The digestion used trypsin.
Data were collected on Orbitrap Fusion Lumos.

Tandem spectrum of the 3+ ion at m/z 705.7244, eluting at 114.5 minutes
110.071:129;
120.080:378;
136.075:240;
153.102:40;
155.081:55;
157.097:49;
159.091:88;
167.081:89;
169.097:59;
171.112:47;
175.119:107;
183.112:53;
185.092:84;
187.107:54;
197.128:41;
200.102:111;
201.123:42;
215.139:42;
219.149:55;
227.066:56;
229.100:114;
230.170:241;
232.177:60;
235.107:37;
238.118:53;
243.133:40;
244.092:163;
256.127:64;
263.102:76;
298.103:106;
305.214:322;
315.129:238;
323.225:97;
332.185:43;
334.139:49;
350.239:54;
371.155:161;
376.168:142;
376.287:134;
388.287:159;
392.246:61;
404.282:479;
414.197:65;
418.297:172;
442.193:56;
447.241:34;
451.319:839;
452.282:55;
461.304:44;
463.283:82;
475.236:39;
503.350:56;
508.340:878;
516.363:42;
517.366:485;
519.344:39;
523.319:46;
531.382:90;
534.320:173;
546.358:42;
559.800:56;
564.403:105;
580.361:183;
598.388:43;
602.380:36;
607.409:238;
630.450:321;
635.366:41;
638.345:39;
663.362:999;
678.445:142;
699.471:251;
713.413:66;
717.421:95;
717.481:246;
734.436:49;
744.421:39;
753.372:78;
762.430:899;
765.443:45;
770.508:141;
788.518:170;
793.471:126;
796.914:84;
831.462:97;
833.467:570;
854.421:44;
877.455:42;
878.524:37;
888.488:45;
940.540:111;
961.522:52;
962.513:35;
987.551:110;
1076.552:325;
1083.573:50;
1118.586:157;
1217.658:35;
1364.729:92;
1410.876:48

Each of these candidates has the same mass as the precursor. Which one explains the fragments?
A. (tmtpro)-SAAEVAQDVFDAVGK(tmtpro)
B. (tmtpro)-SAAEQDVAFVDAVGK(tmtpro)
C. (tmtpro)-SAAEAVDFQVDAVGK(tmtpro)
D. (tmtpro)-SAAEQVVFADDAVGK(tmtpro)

A: (tmtpro)-SAAEVAQDVFDAVGK(tmtpro). b and y ions matched to peaks: 14 for A, 10 for B, 10 for C and 9 for D.

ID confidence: 99%
Annotation: [(451.319, "y_1"), (508.340, "y_2"), (607.409, "y_3"), (678.445, "y_4"), (793.471, "y_5"), (940.540, "y_6"), (392.246, "b_1"), (463.283, "b_2"), (534.320, "b_3"), (663.362, "b_4"), (762.430, "b_5"), (833.467, "b_6"), (961.522, "b_7"), (1076.552, "b_8"), (744.421, "b_5-H2O"), (635.366, "a_4"), (734.436, "a_5"), (157.097, "int(VG)"), (171.112, "int(VA)"), (200.102, "int(AQ)"), (235.107, "int(FD-CO)"), (244.092, "int(QD)"), (263.102, "int(FD)"), (315.129, "int(AQD)"), (334.139, "int(FDA)"), (414.197, "int(VAQD)"), (120.080, "immonium F"), (305.214, "tag ion")]